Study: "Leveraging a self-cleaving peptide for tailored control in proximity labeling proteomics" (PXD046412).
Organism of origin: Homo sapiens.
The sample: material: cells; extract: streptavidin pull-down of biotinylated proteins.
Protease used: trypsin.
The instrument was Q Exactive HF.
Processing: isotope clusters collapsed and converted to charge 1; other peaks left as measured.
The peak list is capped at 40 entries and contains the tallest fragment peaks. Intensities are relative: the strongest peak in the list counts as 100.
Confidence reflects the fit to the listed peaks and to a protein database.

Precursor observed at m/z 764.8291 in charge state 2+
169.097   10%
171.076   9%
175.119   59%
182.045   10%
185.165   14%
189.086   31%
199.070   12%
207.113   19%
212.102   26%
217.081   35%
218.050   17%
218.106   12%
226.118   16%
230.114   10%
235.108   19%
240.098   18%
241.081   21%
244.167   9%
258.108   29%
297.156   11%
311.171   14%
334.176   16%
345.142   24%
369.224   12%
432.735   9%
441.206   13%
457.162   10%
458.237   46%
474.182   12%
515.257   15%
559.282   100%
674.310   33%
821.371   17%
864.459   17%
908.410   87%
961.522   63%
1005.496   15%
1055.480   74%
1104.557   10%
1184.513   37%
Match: SEQEFSFDTPADR
Posterior probability: 0.99
Elemental formula: C65H93N17O26
Monoisotopic mass: 1527.6478 Da
Precursor error: -2.7 ppm
Share of listed intensity explained: 69%
Bond coverage: 9 of 12
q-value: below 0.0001
Measured neutral mass: 1527.644 Da
Interpreted peaks: 169.097 int PA, 175.119 y(1), 189.086 a(2), 199.070 b(2)-H2O, 207.113 int FS-CO, 217.081 b(2), 230.114 int EQ-CO, 235.108 int FS, 240.098 int EQ-H2O, 258.108 int EQ, 345.142 b(3), 441.206 y(4)-NH3, 457.162 b(4)-NH3, 458.237 y(4), 474.182 b(4), 559.282 y(5), 674.310 y(6), 821.371 y(7), 908.410 y(8), 1055.480 y(9), 1184.513 y(10)